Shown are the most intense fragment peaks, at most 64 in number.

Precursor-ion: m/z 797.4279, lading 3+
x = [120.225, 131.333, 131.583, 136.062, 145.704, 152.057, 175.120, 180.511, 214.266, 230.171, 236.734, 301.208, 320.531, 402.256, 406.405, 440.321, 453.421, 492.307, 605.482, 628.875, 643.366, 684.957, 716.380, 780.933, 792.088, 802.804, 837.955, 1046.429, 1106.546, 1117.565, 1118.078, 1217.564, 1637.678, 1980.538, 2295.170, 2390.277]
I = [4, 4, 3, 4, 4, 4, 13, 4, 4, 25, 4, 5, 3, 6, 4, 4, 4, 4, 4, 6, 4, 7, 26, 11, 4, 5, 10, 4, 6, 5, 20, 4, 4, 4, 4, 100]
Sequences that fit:
* (tmt)-ATAQDNPK(tmt)SATEQSGTGIR [probable, 90%]
PTMs: a TMT 6/10/11-plex tag on the N-terminus and a TMT 6/10/11-plex tag on K8; Molecular formula: C93[13C]8H170N28[15N]2O36; Calculated monoisotopic mass: 2389.2603 Da; Precursor mass error: +0.7 ppm; Explained intensity: 61%; Observed mass: 2389.262 Da; Order not fixed by the main ion series: A3-D5, P7-K8, S9-I18
Annotation: 175.120 [y1+]; 230.171 [intact tag]; 301.208 [b1+]; 402.256 [b2+]; 716.380 [b5+]; 780.933 [y13++]; 837.955 [y14++]; 1106.546 [y11+]; 2390.277 [precursor+]

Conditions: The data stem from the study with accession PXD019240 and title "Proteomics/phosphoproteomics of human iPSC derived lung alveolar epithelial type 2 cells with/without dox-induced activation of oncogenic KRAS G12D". Species: Homo sapiens. Conditions of this sample: strain: iPSC line with NKX2-1 GFP and SFTPC tdTomato reporters; material: iPSC-derived alveolar epithelial type 2 cells; genotype: doxycycline-inducible KRAS G12D in AAVS1; extract: whole proteome; tmt mix: doxycycline vs vehicle. Digest: trypsin. Which instrument? Q Exactive HF-X. Note that fragments of known charge are reported as if singly charged.